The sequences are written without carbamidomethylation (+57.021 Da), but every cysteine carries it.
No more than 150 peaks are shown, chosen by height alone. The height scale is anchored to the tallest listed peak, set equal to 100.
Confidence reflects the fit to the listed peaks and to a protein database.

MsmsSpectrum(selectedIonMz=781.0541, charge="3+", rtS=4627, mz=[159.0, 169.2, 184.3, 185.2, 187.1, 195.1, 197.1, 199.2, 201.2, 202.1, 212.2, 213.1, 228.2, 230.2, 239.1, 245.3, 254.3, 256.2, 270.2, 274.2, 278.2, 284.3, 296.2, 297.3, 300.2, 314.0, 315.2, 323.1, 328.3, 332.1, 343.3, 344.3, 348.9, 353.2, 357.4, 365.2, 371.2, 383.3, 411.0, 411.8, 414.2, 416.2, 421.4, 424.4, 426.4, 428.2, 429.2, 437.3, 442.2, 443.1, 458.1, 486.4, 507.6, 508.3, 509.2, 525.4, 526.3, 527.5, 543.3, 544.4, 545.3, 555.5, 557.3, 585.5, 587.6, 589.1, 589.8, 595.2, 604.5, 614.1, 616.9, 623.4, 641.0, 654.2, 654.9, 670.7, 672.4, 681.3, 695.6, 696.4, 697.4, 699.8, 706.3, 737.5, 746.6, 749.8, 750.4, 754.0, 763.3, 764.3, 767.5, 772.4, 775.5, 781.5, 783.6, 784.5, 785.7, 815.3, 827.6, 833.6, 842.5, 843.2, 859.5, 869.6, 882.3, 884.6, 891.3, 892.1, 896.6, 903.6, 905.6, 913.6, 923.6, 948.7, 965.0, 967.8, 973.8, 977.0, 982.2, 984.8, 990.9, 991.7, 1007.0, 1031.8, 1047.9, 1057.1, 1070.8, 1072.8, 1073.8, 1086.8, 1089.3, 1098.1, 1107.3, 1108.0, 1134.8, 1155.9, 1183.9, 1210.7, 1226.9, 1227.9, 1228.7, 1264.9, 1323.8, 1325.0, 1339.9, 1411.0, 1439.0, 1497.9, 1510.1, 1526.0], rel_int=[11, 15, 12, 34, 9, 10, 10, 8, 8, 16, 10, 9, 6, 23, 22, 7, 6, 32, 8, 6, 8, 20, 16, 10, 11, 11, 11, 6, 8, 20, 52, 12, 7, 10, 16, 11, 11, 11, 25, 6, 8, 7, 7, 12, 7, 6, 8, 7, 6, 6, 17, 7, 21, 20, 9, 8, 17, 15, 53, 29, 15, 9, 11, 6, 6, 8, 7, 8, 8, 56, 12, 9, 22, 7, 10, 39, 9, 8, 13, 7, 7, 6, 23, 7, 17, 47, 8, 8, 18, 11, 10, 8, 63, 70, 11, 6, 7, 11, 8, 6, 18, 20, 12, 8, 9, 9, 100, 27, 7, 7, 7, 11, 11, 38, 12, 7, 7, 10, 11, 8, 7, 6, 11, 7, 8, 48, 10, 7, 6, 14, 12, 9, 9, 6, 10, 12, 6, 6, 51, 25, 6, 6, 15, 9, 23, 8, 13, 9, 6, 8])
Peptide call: QTTDDPWSALPDRYPPGTPVK (99%)
Monoisotopic mass: 2340.1386 Da; Mass error: +0.8 ppm; Share of listed intensity explained: 32%; From protein: Small ribosomal subunit protein bS1 (DR_1983, Q9RSY6); Organism: Deinococcus radiodurans; Order not shown by the fragments: T3-D4, P11-Y14, P15-T18, P19-K21
Assigned peaks:
y3	343.3
y7	695.6
y11	1226.9
y11 2+	614.1
y12	1339.9
y12 2+	670.7
y13	1411.0
y13 2+	706.3
y14	1497.9
y14 2+	749.8
y15 2+	842.5
y16 2+	891.3
y17 2+	948.7
y20 2+	1107.3
b2	230.2
y4-H2O	426.4
b2-H2O	212.2
b5-H2O	543.3
b20-H2O 2+	1089.3
b20 2+ or y20-H2O 2+	1098.1
p-H2O 3+	775.5
y7 isotope	696.4
y11 isotope	1227.9

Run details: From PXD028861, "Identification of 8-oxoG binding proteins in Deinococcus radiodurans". The analysed material came from Deinococcus radiodurans R1 = ATCC 13939 = DSM 20539. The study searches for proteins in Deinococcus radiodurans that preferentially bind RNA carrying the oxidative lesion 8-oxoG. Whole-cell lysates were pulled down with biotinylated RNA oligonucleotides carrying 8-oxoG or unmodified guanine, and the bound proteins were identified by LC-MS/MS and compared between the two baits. The proteins underwent trypsin digestion. The spectra were recorded with HCD fragmentation. MS2 resolution: low (0.5 m/z tolerance).